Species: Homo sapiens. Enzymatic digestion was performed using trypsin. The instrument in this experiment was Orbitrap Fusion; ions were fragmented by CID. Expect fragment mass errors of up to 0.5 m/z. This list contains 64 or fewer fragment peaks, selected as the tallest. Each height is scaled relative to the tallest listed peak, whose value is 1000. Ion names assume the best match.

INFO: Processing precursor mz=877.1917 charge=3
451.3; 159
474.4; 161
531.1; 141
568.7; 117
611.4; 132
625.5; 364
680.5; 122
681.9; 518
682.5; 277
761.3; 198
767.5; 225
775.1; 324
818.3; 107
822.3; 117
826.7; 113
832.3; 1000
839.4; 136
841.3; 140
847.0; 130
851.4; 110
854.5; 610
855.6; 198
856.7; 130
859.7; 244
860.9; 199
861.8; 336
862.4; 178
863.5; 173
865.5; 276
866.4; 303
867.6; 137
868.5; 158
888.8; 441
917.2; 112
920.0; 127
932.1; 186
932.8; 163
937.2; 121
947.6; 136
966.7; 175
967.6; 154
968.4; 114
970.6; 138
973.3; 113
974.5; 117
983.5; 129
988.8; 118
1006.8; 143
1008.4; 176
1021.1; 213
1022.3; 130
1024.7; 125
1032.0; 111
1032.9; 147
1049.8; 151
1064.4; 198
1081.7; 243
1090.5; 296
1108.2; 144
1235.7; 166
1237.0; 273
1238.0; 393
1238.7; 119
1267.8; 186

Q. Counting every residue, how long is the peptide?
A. Length: 15 residues.

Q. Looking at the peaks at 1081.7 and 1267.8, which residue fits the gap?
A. The spacing of 186.1 matches tryptophan (W), whose residue mass is 186.1.

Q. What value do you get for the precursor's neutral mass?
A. 2628.553 Da, from (m/z − 1.00728) × 3.

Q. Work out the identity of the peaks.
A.
y_1	451.3
b_6^2 or y_8-H2O^2	625.5
y_3	680.5
b_7^2	681.9
y_4	767.5
b_8^2	775.1
y_12^2	826.7
b_9^2	832.3
y_5	854.5
y_5 isotope	855.6
b_10^2	888.8
b_11^2	932.1
b_13^2	1032.9
y_7	1081.7
b_14^2	1090.5
y_8	1267.8

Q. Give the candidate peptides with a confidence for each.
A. (tmtpro)-K(tmtpro)QITGLLWNLSSNDK(tmtpro)
Assignment confidence: almost certain
Also possible: none

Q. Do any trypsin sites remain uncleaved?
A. Missed sites: 1, after K1.

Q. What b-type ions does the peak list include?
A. b7, b8, b9, b10, b11, b13 and b14.